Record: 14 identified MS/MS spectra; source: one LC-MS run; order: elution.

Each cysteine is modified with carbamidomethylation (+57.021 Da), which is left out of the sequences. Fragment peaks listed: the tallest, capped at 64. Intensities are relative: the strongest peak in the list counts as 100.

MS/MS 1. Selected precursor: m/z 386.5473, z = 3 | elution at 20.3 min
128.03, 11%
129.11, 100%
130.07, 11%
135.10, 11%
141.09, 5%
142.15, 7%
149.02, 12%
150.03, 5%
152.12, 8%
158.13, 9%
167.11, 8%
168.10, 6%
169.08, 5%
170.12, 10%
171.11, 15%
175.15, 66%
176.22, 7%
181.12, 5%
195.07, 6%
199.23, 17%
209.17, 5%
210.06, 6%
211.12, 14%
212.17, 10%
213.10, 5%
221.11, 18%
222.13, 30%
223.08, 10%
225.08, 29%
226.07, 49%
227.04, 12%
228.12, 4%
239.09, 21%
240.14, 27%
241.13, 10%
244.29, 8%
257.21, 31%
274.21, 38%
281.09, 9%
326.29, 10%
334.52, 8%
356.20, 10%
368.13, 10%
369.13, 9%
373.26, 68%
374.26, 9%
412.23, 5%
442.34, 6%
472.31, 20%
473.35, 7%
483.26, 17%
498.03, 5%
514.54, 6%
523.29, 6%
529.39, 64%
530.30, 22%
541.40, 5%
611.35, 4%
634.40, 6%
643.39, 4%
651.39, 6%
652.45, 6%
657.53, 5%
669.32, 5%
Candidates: {"QQEDKGVVVR": 0.99}
Mods: none | Intensity explained: 54% | Species: Mycolicibacterium smegmatis
Fragment annotation: b2^2 = 129.11 | y3 = 373.26 | y1 = 175.15 | y5 = 529.39 | y2 = 274.21 | b2 = 257.21 | b2-NH3 = 240.14 | y5 13C = 530.30 | b2-H2O = 239.09 | y4 = 472.31 | b9-H2O^2 or b4-H2O = 483.26 | b3-H2O = 368.13 | y3-NH3 = 356.20 | y3 13C = 374.26 | y1-NH3 = 158.13 | y4 13C = 473.35 | y6 = 657.53 | b6-NH3 = 669.32

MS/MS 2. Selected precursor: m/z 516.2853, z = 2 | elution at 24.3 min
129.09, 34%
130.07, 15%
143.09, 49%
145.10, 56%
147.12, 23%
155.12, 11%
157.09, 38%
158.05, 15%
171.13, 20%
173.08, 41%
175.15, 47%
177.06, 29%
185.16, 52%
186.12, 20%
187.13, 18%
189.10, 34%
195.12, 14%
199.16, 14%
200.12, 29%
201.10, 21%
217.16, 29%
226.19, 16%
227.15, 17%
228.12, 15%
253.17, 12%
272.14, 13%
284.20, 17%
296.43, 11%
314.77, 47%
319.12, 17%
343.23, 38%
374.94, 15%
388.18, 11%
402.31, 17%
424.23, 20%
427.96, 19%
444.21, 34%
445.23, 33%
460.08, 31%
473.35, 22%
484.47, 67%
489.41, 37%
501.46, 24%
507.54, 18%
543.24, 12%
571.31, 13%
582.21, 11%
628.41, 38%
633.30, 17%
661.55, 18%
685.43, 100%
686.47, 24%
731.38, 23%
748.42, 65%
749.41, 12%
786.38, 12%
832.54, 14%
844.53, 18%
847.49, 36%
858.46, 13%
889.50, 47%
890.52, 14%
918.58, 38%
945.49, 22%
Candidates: {"AAGFGPEVKR": 0.99}
Mods: none | Intensity explained: 31% | Species: Mycolicibacterium smegmatis
Fragment annotation: y6 = 685.43 | b2 = 143.09 | y5^2 = 314.77 | y1 = 175.15 | y8 = 889.50 | y5 = 628.41 | y1-H2O = 157.09 | y6^2 = 343.23 | b3 = 200.12 | y6 13C = 686.47 | precursor-H2O^2 = 507.54 | y3 = 402.31 | a4 = 319.12 | y7 = 832.54 | y8 13C = 890.52

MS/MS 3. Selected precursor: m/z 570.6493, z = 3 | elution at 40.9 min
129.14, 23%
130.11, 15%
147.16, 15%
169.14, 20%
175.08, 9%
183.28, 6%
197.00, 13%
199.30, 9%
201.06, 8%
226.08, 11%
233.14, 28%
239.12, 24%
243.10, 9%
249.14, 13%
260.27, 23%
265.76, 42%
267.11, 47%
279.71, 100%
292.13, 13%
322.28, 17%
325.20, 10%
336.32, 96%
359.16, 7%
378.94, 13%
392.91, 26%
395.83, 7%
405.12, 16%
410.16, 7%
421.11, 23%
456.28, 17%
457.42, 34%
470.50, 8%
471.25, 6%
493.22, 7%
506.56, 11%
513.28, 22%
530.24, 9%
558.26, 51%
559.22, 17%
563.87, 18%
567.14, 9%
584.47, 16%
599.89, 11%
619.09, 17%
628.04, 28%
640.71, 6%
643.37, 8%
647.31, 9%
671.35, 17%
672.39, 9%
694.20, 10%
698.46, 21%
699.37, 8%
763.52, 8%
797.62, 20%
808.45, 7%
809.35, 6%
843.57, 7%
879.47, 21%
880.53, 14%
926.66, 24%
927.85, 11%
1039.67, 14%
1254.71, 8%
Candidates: {"HEPGHLIEVNAGPVLK": 0.99}
Mods: none | Intensity explained: 65% | Species: Mycolicibacterium smegmatis
Fragment annotation: b5^2 = 279.71 | a3 or b6^2 = 336.32 | b5 = 558.26 | b2 = 267.11 | b8^2 = 457.42 | b12^2 = 628.04 | b7^2 = 392.91 | y9 = 926.66 | a2 = 239.12 | y2 = 260.27 | b4 = 421.11 | y1-H2O = 129.14 | y5 = 513.28 | y7 = 698.46 | y8 = 797.62 | b10^2 = 563.87 | b5 13C = 559.22 | y4 = 456.28 | b6 = 671.35 | y6 = 584.47 | y1 = 147.16 | y10 = 1039.67 | b2-H2O = 249.14 | y9 13C = 927.85 | b6 13C = 672.39 | y2-NH3 = 243.10 | a5 = 530.24 | y7 13C = 699.37 | b12 = 1254.71 | a6 = 643.37 | y3 = 359.16

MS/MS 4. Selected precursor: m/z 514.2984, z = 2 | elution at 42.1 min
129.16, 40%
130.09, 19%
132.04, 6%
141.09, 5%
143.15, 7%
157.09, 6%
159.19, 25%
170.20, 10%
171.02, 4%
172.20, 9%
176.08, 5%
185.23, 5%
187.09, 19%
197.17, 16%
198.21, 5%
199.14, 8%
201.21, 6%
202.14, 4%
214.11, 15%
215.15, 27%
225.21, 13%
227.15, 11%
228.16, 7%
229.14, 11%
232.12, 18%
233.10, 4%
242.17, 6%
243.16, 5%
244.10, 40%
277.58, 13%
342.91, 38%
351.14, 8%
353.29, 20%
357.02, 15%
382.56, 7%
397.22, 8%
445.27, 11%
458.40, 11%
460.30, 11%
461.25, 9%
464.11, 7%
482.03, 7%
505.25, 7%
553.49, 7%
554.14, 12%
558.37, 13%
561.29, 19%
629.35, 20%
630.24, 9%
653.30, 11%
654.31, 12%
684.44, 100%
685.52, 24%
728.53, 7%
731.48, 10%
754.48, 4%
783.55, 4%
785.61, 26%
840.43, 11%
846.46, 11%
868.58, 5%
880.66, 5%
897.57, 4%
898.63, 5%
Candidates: {"ELGVALQAAR": 0.90}
Mods: none | Intensity explained: 18% | Species: Mycolicibacterium smegmatis
Fragment annotation: a2 = 215.15 | y8 = 785.61 | y6 = 629.35 | y5 = 558.37 | b2-H2O = 225.21 | y2-NH3 = 229.14 | y4 = 445.27 | y6 13C = 630.24 | y7 = 728.53 | y1-H2O = 157.09 | y9 = 898.63 | a8 = 754.48

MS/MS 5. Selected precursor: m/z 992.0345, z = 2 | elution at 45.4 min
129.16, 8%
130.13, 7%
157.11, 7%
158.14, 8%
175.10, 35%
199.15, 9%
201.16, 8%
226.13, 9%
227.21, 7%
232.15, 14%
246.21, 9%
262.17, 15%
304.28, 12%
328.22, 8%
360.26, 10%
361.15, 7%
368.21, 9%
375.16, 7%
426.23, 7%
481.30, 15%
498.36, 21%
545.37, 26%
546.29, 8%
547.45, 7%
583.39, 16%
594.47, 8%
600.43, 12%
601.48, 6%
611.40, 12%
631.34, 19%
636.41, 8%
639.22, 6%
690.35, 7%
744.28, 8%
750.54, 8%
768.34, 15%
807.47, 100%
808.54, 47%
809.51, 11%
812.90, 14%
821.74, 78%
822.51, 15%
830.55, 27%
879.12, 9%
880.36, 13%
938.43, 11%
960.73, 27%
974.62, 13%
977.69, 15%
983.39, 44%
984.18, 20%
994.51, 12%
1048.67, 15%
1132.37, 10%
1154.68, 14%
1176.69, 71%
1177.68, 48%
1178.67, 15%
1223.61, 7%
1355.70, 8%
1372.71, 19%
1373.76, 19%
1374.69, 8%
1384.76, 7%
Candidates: {"LLDRLPSASGASSQPQLSR": 0.99}
Mods: none | Intensity explained: 32% | Species: Mycolicibacterium smegmatis
Fragment annotation: y16^2 = 821.74 | precursor-H2O^2 = 983.39 | y1 = 175.10 | b4 = 498.36 | y14 = 1372.71 | y14 13C = 1373.76 | a5 or y5-NH3 = 583.39 | y2 = 262.17 | b4-NH3 = 481.30 | y5 = 600.43 | b5 = 611.40 | a2 = 199.15 | y17^2 = 879.12 | y1-NH3 = 158.14 | b5-NH3 = 594.47 | y3 = 375.16 | y1-H2O = 157.11 | b6-H2O = 690.35 | y5 13C = 601.48

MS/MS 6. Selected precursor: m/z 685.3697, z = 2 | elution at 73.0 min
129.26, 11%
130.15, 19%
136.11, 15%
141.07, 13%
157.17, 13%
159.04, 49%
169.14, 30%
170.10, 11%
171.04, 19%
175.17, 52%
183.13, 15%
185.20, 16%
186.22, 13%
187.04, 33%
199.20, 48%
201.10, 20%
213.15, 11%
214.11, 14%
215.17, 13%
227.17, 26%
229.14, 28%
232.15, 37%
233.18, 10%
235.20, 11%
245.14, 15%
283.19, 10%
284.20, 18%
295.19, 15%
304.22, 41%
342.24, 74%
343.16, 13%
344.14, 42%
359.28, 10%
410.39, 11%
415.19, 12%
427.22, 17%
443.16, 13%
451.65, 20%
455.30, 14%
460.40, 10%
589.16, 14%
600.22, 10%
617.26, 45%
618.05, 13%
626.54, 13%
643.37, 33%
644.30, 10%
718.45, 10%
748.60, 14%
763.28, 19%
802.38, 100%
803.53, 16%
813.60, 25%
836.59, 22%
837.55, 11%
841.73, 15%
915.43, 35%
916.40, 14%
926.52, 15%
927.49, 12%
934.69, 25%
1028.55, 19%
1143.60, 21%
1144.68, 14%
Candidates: {"LLDLLGQPTDER": 0.99}
Mods: none | Intensity explained: 40% | Species: Mycolicibacterium smegmatis
Fragment annotation: y7 = 802.38 | b3 = 342.24 | y1 = 175.17 | a2 = 199.20 | y5 = 617.26 | y2 = 304.22 | y8 = 915.43 | b2 = 227.17 | y10 = 1143.60 | y9 = 1028.55 | a4 = 427.22 | y7 13C = 803.53 | y8 13C = 916.40 | b4 = 455.30 | y10 13C = 1144.68 | y1-H2O = 157.17 | y5-NH3 = 600.22

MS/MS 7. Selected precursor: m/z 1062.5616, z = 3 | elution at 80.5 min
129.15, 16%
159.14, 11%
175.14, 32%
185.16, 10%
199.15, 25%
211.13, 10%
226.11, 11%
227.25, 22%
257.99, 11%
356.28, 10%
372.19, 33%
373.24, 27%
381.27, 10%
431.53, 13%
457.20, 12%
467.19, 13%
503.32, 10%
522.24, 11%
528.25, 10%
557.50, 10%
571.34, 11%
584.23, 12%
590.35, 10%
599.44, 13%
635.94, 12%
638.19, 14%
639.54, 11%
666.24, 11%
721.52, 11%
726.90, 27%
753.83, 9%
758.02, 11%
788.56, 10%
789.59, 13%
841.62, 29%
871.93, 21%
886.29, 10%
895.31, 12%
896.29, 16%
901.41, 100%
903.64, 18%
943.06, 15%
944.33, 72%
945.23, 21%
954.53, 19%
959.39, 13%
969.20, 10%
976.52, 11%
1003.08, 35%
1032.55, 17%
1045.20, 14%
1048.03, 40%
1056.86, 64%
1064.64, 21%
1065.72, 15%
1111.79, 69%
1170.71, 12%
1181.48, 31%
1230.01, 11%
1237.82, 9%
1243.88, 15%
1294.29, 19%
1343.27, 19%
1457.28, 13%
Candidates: {"LLEEPILRPGSWIGGDRDGNPNVTPEVVR": 0.90}
Mods: none | Intensity explained: 46% | Species: Mycolicibacterium smegmatis
Fragment annotation: y25^3 = 901.41 | y26^3 = 944.33 | y21^2 = 1111.79 | precursor-H2O^3 = 1056.86 | b18^2 = 1003.08 | y1 = 175.14 | y11 = 1181.48 | y16^2 = 841.62 | y13^2 = 726.90 | a2 = 199.15 | b2 = 227.25 | b23^2 = 1243.88 | b4-H2O = 467.19 | y5 = 599.44 | y8^2 or a4 = 457.20 | immonium W = 159.14 | b3 or y3-NH3 = 356.28

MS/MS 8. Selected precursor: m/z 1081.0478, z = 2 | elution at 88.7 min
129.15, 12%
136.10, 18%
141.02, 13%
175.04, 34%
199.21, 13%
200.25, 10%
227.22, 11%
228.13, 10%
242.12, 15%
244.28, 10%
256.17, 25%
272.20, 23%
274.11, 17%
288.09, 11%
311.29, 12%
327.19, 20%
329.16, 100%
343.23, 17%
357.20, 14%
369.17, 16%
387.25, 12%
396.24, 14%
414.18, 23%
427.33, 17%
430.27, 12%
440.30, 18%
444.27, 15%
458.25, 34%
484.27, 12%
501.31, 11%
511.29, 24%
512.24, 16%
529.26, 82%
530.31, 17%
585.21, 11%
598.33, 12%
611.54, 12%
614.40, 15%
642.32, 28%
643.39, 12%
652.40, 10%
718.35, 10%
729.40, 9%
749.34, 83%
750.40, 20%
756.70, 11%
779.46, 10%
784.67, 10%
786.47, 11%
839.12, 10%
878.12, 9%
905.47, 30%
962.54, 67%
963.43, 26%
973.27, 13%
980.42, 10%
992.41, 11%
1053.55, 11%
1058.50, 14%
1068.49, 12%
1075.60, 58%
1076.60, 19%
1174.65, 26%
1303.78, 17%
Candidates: {"DTGLAAISEEVIGGVPAHDGPR": 0.99}
Mods: none | Intensity explained: 70% | Species: Mycolicibacterium smegmatis
Fragment annotation: y3 = 329.16 | y7 = 749.34 | b6 = 529.26 | y10 = 962.54 | y11 = 1075.60 | y1 = 175.04 | b5 = 458.25 | y9 = 905.47 | b7 = 642.32 | y12 = 1174.65 | y10 13C = 963.43 | b3-H2O = 256.17 | b6-H2O = 511.29 | y2 = 272.20 | y7 13C = 750.40 | y11 13C = 1076.60 | b5-H2O = 440.30 | b6 13C = 530.31 | b3 = 274.11 | y13 = 1303.78 | b4-H2O = 369.17 | a7 = 614.40 | y4 = 444.27 | y11-NH3 or a11 = 1058.50 | y20^2 = 973.27 | y3-H2O = 311.29 | b4 = 387.25 | b7 13C = 643.39 | a5 = 430.27 | b11-H2O = 1068.49 | a6 = 501.31 | y6 or y13^2 = 652.40 | b8 = 729.40

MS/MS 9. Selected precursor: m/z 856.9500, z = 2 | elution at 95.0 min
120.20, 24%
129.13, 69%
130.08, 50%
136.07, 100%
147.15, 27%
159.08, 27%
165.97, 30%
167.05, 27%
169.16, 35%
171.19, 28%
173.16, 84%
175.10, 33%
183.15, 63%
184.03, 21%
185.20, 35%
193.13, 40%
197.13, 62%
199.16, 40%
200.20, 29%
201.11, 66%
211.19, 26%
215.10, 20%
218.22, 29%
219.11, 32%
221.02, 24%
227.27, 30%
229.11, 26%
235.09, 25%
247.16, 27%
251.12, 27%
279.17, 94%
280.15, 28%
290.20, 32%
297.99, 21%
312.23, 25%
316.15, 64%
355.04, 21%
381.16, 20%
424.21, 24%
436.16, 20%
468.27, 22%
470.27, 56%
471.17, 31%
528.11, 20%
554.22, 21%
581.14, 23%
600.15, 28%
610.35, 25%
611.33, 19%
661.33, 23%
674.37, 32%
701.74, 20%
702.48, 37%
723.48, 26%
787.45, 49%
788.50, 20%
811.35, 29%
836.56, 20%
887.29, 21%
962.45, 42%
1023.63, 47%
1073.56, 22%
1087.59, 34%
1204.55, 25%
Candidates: {"TVDFYSNVLGM[+15.9949]PLIK": 0.99}
Mods: oxidation on M11 | Intensity explained: 31% | Species: Mycolicibacterium smegmatis
Fragment annotation: immonium Y = 136.07 | a2 = 173.16 | y1-H2O = 129.13 | b2 = 201.11 | b3 = 316.15 | b2-H2O = 183.15 | y4 = 470.27 | y7 = 787.45 | y10 = 1087.59 | y6 = 674.37 | y1 = 147.15 | immonium F = 120.20 | y7 13C = 788.50

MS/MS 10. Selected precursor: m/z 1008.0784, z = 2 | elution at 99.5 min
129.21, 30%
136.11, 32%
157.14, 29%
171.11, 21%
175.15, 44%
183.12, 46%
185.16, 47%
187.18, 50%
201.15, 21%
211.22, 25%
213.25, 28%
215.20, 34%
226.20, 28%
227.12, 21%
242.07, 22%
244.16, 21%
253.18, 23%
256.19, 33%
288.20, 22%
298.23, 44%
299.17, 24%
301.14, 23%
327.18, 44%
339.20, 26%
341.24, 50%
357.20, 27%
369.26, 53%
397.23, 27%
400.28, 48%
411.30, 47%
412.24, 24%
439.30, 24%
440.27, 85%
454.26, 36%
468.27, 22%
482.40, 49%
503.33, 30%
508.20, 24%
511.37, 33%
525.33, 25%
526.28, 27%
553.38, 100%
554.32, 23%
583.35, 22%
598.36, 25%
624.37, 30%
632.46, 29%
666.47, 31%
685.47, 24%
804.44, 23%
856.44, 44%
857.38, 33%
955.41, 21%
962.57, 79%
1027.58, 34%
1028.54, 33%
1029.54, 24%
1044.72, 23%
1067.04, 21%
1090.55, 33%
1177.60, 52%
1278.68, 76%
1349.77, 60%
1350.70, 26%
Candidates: {"ALILAALATSQGTSTISGALR": 0.99}
Mods: none | Intensity explained: 41% | Species: Mycolicibacterium smegmatis
Fragment annotation: b6 = 553.38 | y10 = 962.57 | y13 = 1278.68 | y14 = 1349.77 | y12 = 1177.60 | y3-H2O = 341.24 | b5 = 482.40 | b2 = 185.16 | b4 = 411.30 | b3 = 298.23 | y1 = 175.15 | y11 = 1090.55 | b7 = 666.47 | y5 = 503.33 | a2 or y1-H2O = 157.14 | y14 13C = 1350.70 | a6 = 525.33 | y6-H2O = 598.36 | y8 = 804.44 | b6 13C = 554.32 | y2 = 288.20

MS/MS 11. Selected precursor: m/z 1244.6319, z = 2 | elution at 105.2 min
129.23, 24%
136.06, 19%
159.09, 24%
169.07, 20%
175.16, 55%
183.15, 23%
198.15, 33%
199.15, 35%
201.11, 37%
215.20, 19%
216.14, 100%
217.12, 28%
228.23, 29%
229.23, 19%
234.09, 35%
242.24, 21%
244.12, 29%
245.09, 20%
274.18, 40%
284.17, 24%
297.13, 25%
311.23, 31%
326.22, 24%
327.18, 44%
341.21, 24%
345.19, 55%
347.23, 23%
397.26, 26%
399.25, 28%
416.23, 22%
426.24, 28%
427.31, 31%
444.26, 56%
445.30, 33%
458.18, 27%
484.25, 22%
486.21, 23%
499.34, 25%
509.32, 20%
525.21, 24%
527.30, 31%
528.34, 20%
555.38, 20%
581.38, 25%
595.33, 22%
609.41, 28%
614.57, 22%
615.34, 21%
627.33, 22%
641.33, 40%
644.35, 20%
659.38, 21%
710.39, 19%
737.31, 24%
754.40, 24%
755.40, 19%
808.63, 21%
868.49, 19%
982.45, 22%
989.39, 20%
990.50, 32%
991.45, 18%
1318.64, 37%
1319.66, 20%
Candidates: {"NTEVQSIITALGTGIHDEFDISK": 0.90}
Mods: none | Intensity explained: 42% | Species: Mycolicibacterium smegmatis
Fragment annotation: b2 = 216.14 | b4 = 444.26 | b3 = 345.19 | b3-H2O = 327.18 | b6-H2O = 641.33 | y12 = 1318.64 | b2-NH3 = 199.15 | y2 = 234.09 | b2-H2O = 198.15 | y8 = 990.50 | b4-NH3 = 427.31 | b4-H2O = 426.24 | y5 = 609.41 | b7-H2O = 754.40 | y1-H2O = 129.23 | y3 = 347.23 | a4 = 416.23 | b6 = 659.38 | b5-NH3 = 555.38 | y12 13C = 1319.66 | b8-NH3 = 868.49 | y8 13C = 991.45

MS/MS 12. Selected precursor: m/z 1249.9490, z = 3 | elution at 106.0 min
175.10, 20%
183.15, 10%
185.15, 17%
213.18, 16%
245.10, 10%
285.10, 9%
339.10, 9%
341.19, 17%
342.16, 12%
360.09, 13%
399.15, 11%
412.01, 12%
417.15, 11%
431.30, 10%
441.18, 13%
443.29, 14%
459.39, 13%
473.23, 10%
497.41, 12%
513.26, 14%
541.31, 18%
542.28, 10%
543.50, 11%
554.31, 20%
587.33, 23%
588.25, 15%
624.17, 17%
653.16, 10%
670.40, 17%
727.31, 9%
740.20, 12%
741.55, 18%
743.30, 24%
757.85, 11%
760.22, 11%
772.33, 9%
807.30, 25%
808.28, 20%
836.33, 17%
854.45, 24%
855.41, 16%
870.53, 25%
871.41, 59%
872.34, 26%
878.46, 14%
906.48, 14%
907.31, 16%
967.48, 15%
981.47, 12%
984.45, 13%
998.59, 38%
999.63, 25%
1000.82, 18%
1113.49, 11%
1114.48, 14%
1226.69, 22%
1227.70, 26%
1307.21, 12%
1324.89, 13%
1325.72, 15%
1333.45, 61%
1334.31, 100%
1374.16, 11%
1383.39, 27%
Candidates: {"IVDDEGNQLVPGADEAEHVTGYLVLDQPWPAMLR": 0.90}
Mods: none | Intensity explained: 39% | Species: Mycolicibacterium smegmatis
Fragment annotation: y24^2 = 1333.45 | b8 = 871.41 | y8 = 998.59 | b8 13C = 872.34 | y7 = 870.53 | y8 13C = 999.63 | b7 = 743.30 | y5 = 587.33 | y10 = 1226.69 | y1 = 175.10 | b5-H2O = 554.31 | a2 = 185.15 | b2 = 213.18 | y11 = 1325.72 | b9-NH3 = 967.48 | b4 = 443.29 | b9 = 984.45 | y9 = 1113.49 | y4-NH3 = 473.23

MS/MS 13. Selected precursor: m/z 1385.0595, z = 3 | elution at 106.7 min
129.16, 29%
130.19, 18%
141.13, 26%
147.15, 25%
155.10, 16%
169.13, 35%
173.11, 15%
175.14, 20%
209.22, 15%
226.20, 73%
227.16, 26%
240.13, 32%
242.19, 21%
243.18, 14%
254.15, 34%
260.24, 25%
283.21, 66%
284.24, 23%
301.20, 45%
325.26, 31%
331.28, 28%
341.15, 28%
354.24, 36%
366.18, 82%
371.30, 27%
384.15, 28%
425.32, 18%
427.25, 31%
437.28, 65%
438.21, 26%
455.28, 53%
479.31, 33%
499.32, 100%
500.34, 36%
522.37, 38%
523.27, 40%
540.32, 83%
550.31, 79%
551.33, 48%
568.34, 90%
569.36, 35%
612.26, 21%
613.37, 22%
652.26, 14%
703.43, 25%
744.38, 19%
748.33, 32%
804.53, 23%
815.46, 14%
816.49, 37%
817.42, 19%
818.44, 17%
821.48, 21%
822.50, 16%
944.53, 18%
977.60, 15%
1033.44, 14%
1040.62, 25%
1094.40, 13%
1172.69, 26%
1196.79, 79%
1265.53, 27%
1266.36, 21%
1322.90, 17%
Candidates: {"APQGTLPGVSSFQIQIADYDILTAGDRPDVLVAMNPAALK": 0.90}
Mods: none | Intensity explained: 39% | Species: Mycolicibacterium smegmatis
Fragment annotation: y5 = 499.32 | b6 = 568.34 | b6-H2O = 550.31 | b5-H2O = 437.28 | b5 = 455.28 | y5 13C = 500.34 | b4 = 354.24 | b6 13C = 569.36 | b2 = 169.13 | y1-H2O = 129.16 | y3 = 331.28 | y24^2 = 1265.53 | a2 = 141.13 | y1 = 147.15 | y2 = 260.24 | b9-NH3 = 804.53 | y6 = 613.37 | b9 = 821.48 | y2-H2O = 242.19 | y7 = 744.38 | b11-H2O = 977.60 | y8 = 815.46 | y20^2 = 1033.44

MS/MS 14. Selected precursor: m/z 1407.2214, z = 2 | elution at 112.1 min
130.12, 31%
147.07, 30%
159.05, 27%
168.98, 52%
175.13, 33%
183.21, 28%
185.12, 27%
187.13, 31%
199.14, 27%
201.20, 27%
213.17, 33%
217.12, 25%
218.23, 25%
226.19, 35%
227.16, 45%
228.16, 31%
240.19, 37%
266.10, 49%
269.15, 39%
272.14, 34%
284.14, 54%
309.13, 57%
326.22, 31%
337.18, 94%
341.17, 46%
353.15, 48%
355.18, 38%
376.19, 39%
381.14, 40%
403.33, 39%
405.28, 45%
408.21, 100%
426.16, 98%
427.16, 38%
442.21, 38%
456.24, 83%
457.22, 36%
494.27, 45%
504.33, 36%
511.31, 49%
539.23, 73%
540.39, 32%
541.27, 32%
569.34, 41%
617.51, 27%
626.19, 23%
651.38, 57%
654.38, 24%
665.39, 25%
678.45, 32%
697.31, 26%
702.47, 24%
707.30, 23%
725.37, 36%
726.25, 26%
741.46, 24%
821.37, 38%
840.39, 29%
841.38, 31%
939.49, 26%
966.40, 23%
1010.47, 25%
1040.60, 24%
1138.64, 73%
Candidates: {"EGPAALPWGDLGVDVVVESTGIFTNAAK": 0.90}
Mods: none | Intensity explained: 38% | Species: Mycolicibacterium smegmatis
Fragment annotation: b5-H2O = 408.21 | b5 = 426.16 | b4-H2O = 337.18 | b6 = 539.23 | y11 = 1138.64 | y6 = 651.38 | b3 = 284.14 | b3-H2O = 266.10 | y4 = 403.33 | b4 = 355.18 | b5 13C = 427.16 | y8 = 821.37 | y5 = 504.33 | b6 13C = 540.39 | b2 = 187.13 | y1 = 147.07 | y2-NH3 = 201.20 | y2 = 218.23 | a10 = 966.40

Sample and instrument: The material is from Mycolicibacterium smegmatis. The sample: material: whole cells; medium: Middlebrook 7H9; time: mid-exponential phase (OD600 0.8); genotype: wild type. Enzymatic digestion was performed using trypsin. Source instrument: Orbitrap Fusion. The fragment scans are low resolution (about ±0.5 m/z).